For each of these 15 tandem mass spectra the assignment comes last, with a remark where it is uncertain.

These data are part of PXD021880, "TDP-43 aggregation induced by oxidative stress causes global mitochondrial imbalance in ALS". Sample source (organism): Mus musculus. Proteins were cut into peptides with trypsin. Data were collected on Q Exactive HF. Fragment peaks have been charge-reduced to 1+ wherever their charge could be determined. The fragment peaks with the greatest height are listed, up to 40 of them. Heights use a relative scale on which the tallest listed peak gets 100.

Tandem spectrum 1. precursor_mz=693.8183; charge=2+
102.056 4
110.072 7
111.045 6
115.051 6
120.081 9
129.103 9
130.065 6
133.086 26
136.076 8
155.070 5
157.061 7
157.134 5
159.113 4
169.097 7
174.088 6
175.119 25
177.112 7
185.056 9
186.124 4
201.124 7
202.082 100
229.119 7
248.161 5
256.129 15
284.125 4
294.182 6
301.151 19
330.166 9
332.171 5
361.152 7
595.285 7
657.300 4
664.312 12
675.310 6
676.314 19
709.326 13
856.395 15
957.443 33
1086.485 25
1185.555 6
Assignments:
immonium E: 102.06
immonium F: 120.08
a2: 174.09
y1: 175.12
b2-NH3: 185.06
int VE-CO: 201.12
b2: 202.08
int VE: 229.12
b3-NH3: 284.13
b3: 301.15
int VET: 330.17
y5: 595.29
y6: 709.33
y7: 856.40
y8: 957.44
y9: 1086.49
y10: 1185.56
First choice: SNVETFNSFADR, 0.99
Theoretical neutral mass: 1385.6212 Da
Bond coverage: 7 of 11

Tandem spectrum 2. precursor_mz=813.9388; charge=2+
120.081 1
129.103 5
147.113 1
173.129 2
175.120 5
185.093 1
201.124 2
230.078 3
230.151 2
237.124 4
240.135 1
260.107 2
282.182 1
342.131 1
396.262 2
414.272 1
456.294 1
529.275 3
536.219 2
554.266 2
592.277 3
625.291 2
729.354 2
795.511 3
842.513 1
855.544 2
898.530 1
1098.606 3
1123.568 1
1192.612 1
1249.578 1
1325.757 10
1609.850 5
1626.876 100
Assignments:
immonium F: 120.08
y1: 175.12
b4: 529.28
b6: 729.35
y7: 898.53
y9: 1098.61
b10: 1192.61
precursor: 1626.88
First choice: KREDAEHNLVLFR, 0.90
Theoretical neutral mass: 1625.8638 Da
Bond coverage: 4 of 12

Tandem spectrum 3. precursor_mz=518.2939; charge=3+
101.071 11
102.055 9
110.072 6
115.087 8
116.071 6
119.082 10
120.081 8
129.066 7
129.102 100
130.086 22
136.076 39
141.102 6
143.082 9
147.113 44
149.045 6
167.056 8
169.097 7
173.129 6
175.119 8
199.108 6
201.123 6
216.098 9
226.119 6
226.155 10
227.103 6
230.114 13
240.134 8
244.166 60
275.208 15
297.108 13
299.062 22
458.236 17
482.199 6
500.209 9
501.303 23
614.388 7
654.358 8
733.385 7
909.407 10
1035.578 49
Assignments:
immonium Q: 101.07
immonium E: 102.06
y1-H2O: 129.10
y1-NH3: 130.09
y1: 147.11
b2: 230.11
y2: 275.21
y4: 501.30
y5: 614.39
First choice: TQKADLGPQLPEKK, 0.90
Theoretical neutral mass: 1551.8621 Da
Bond coverage: 5 of 13

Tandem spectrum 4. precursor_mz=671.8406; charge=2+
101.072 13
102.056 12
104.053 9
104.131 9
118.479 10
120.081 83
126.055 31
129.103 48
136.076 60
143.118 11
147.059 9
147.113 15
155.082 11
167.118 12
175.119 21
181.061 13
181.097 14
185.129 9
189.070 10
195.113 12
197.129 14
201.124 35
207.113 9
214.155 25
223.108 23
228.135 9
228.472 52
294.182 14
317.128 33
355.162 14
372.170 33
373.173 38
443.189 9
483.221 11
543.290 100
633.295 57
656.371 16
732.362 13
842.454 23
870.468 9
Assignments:
a1: 101.07
y1: 175.12
b5-H2O: 483.22
y5: 543.29
y6: 656.37
y7: 842.45
First choice: QDGTVWIPSPSR, 0.90
Theoretical neutral mass: 1341.6677 Da
Bond coverage: 4 of 11

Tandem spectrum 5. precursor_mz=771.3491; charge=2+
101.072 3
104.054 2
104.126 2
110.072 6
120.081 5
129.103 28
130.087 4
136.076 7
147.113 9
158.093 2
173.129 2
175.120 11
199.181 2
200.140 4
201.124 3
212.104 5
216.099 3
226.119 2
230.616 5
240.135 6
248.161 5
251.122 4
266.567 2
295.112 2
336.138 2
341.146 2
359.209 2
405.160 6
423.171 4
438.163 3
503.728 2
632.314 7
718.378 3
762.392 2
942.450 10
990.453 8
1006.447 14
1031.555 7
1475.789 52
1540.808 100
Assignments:
immonium Q: 101.07
immonium M: 104.05
immonium F: 120.08
y1-H2O: 129.10
y1-NH3: 130.09
y1: 147.11
a2: 251.12
b3: 336.14
b4-H2O: 405.16
b4: 423.17
y8^2: 503.73
y8-CH4SO: 942.45
y8: 1006.45
First choice: MFGSIPM[+15.9949]QAC[+57.0215]QQK, 0.90
Theoretical neutral mass: 1540.6836 Da
Bond coverage: 4 of 12

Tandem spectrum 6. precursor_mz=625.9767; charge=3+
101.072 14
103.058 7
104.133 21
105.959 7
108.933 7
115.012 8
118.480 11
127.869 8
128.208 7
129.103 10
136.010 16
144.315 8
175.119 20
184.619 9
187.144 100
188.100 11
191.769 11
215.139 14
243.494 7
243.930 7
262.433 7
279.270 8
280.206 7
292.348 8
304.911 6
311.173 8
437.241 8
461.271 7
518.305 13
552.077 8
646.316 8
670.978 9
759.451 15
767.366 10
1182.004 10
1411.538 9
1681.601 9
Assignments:
immonium Q: 101.07
y1: 175.12
a2: 187.14
b2: 215.14
y4: 518.31
y6: 759.45
y13^2: 767.37
First choice: TLQNSSDQENIQNTKR, 0.90
Theoretical neutral mass: 1874.9082 Da
Bond coverage: 5 of 15

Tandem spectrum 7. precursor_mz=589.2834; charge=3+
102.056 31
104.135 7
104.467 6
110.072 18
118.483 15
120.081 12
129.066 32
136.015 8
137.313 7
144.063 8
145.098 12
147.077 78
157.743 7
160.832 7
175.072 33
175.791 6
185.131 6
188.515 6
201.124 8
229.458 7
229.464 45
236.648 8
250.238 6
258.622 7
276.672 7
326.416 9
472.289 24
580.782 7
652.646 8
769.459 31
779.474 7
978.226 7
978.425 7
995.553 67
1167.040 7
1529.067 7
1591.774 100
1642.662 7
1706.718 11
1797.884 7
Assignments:
immonium E: 102.06
immonium H: 110.07
a2: 147.08
b2: 175.07
int SL: 201.12
y4^2: 236.65
y4: 472.29
y7: 769.46
y9: 995.55
y15: 1591.77
First choice: SSGGDTEHPEPSLPLSR, 0.90
Theoretical neutral mass: 1764.8279 Da
Bond coverage: 4 of 16

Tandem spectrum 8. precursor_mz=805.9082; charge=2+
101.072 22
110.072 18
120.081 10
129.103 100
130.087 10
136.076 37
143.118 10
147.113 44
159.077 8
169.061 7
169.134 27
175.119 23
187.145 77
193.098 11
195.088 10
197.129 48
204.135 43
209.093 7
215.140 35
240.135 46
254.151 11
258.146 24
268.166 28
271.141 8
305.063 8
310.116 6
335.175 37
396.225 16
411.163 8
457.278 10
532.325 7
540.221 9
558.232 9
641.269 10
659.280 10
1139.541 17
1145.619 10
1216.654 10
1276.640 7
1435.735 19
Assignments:
immonium F: 120.08
y1-H2O: 129.10
y1-NH3: 130.09
y1: 147.11
a2: 187.15
b2-H2O: 197.13
y2: 204.14
b2: 215.14
y3: 335.18
y10: 1139.54
b11: 1276.64
First choice: TIEKFEKEAAEMGK, 0.90
Theoretical neutral mass: 1609.8022 Da
Bond coverage: 5 of 13

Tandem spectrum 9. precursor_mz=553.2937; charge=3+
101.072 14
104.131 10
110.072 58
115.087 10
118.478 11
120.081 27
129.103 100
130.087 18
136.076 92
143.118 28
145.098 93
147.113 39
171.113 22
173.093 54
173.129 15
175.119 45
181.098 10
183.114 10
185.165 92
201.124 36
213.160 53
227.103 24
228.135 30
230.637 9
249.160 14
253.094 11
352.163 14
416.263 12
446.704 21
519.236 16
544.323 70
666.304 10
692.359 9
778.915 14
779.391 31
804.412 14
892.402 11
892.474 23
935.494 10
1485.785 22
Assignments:
immonium Q: 101.07
immonium H: 110.07
immonium Y: 136.08
a2: 145.10
b2: 173.09
y1: 175.12
int VDH: 352.16
y3: 416.26
y4: 544.32
y13^2: 778.92
y7: 935.49
y12: 1485.79
First choice: TAVDHAKDYIQQLR, 0.90
Theoretical neutral mass: 1656.8584 Da
Bond coverage: 6 of 13

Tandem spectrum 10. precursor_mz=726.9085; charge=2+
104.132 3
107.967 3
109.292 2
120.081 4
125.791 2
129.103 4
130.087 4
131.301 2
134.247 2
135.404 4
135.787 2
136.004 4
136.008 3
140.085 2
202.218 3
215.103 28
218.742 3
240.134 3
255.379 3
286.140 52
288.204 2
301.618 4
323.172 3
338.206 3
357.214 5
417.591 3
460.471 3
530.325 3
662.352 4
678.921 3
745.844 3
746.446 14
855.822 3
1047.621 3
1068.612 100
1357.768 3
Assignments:
immonium F: 120.08
y1-H2O: 129.10
y1-NH3: 130.09
b2: 215.10
b3: 286.14
int PPQ: 323.17
int PPQPLE: 662.35
y6: 746.45
y9: 1068.61
First choice: VDAVPPQPLEFLK, 0.90
Theoretical neutral mass: 1451.8024 Da
Bond coverage: 4 of 12

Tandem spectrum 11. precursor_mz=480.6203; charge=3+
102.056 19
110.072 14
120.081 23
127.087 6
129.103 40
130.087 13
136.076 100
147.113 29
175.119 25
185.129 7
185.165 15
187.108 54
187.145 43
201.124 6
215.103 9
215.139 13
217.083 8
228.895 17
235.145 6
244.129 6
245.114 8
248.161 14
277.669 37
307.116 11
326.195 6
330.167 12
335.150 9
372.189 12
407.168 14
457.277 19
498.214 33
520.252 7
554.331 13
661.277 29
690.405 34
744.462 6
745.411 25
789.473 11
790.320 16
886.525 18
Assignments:
immonium F: 120.08
b2^2: 129.10
y1-NH3: 130.09
y1: 147.11
b4-NH3^2: 235.15
y5^2: 277.67
y6^2: 326.20
y5: 554.33
b6: 690.41
b7: 789.47
b8: 886.53
First choice: KKQTGFVPPGRPK, 0.90
Theoretical neutral mass: 1438.8409 Da
Bond coverage: 5 of 12

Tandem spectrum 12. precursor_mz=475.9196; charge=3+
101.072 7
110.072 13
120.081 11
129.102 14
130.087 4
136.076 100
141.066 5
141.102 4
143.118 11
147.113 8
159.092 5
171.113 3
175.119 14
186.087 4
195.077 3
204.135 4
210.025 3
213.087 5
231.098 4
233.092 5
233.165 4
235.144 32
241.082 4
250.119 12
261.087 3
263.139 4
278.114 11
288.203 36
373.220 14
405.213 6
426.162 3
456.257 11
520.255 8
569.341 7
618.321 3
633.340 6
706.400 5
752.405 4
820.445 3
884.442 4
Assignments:
immonium Q: 101.07
y1: 175.12
a2: 231.10
b2-H2O: 241.08
y2: 288.20
b4-H2O: 426.16
y6-H2O: 752.41
First choice: EEQGLVRNPDLR, 0.60

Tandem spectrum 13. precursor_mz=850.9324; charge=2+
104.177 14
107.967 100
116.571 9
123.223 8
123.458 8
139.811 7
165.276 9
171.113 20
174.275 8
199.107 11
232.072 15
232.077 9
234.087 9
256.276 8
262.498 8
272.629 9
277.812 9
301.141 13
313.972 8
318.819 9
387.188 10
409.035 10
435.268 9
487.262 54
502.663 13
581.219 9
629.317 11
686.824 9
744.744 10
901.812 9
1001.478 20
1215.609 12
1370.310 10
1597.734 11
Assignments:
a2: 171.11
b2: 199.11
b4: 387.19
y4: 487.26
y9: 1001.48
y11: 1215.61
First choice: TPSTVTLNNNTAPTNR, 0.90
Theoretical neutral mass: 1699.8489 Da
Bond coverage: 5 of 15

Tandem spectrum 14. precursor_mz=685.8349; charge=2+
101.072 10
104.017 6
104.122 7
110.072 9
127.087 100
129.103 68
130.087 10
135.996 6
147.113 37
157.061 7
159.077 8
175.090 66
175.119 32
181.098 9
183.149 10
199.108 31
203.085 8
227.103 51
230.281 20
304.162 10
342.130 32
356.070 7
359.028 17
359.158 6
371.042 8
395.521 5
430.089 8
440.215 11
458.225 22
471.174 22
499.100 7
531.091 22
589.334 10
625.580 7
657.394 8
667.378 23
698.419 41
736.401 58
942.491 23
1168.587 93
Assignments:
y1-H2O: 129.10
y1-NH3: 130.09
y1: 147.11
a2: 175.09
b2: 203.09
int PED: 342.13
int PEDE: 471.17
y7: 698.42
y9: 942.49
y11: 1168.59
First choice: AMPEDEPTGPAKK, 0.90
Theoretical neutral mass: 1369.6548 Da
Bond coverage: 4 of 12

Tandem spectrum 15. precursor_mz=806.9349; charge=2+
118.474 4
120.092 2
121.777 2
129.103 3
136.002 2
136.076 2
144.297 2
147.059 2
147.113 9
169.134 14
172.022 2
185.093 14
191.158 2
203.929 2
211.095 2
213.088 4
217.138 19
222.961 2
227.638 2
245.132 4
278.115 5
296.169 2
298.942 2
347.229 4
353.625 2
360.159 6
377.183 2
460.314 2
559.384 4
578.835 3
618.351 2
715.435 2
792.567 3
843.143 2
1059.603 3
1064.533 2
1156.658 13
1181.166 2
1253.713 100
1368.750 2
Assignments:
y1-H2O: 129.10
y1: 147.11
int PS: 185.09
int DP: 213.09
a2: 217.14
b2: 245.13
y3: 347.23
b3: 360.16
y4: 460.31
y5: 559.38
y11^2: 578.84
y12-H2O^2: 618.35
y10: 1059.60
y11: 1156.66
y12: 1253.71
y13: 1368.75
First choice: LMDPPSNEAVVLSIK, 0.99
Theoretical neutral mass: 1611.8542 Da
Bond coverage: 8 of 14